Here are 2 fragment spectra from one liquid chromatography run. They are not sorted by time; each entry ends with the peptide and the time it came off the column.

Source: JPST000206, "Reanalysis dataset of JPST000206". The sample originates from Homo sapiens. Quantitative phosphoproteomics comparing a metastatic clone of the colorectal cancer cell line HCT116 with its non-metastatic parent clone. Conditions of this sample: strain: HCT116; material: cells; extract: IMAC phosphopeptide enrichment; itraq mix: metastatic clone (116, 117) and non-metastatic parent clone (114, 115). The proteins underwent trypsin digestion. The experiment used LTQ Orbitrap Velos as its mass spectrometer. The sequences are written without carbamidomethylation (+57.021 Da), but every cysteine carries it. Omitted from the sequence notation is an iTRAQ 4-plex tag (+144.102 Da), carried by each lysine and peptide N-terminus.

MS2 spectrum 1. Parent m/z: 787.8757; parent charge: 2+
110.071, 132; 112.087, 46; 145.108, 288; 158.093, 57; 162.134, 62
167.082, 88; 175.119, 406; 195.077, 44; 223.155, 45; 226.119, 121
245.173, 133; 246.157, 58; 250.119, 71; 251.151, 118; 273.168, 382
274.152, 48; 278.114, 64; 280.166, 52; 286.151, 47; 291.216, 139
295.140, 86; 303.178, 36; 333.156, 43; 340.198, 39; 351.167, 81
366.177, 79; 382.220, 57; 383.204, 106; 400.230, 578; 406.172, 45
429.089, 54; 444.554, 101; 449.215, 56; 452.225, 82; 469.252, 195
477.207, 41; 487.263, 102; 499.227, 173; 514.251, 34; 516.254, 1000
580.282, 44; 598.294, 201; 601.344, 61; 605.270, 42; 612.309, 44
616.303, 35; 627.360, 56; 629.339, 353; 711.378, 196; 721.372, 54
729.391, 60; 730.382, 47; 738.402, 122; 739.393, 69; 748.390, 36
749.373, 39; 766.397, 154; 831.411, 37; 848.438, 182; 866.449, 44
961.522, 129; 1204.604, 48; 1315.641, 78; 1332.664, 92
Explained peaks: 175.119 y1 | 303.178 y2 | 400.230 y3 | 273.168 b1 | 516.254 b3 | 629.339 b4 | 766.397 b5 | 158.093 y1-NH3 | 286.151 y2-NH3 | 382.220 y3-H2O | 469.252 y4-H3PO4 | 598.294 y5-H3PO4 | 711.378 y6-H3PO4 | 848.438 y7-H3PO4 | 961.522 y8-H3PO4 | 1204.604 y10-H3PO4 | 499.227 b3-NH3 | 612.309 b4-NH3 | 748.390 b5-H2O | 749.373 b5-NH3 | 245.173 a1 | 601.344 a4 | 738.402 a5 | 223.155 int LH-CO | 226.119 int PQ | 251.151 int LH | 366.177 int DLH | 110.071 imm H | 112.087 imm R-NH3 | 145.108 cleaved tag | 739.393 a5 M+1
Putative IDs: {"QQDLHLES[Phospho]PQR": "high, 99%"}
Eluted at 34.2 min

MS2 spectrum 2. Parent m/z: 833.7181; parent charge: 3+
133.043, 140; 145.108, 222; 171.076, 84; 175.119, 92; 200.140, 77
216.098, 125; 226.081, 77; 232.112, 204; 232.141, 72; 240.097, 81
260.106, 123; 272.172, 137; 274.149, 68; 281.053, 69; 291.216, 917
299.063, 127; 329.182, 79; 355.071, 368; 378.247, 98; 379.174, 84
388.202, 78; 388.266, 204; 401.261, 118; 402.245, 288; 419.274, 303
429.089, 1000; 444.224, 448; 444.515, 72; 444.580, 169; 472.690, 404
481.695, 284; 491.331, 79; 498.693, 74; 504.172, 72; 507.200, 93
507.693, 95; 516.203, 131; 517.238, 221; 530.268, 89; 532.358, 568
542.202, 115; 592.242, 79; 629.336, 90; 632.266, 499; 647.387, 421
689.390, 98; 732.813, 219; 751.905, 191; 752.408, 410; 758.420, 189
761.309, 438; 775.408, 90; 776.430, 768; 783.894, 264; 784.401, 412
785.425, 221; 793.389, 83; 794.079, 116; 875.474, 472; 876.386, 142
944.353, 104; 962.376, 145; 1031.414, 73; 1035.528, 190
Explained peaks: 291.216 y1 | 419.274 y2 | 532.358 y3 | 647.387 y4 | 776.430 y5 | 1035.528 y7 | 517.238 b3 | 632.266 b4 | 761.309 b5 | 962.376 b7 | 401.261 y2-H2O | 402.245 y2-NH3 | 758.420 y5-H2O | 1031.414 b8-H2O | 216.098 int TN | 232.112 int CV-CO | 260.106 int CV | 329.182 int TNL | 504.172 int CVED | 133.043 imm C(cam) | 145.108 cleaved tag
Putative IDs: {"ENEDENSSSTNLCVEDLQK": "high, 99%"}
Eluted at 63.4 min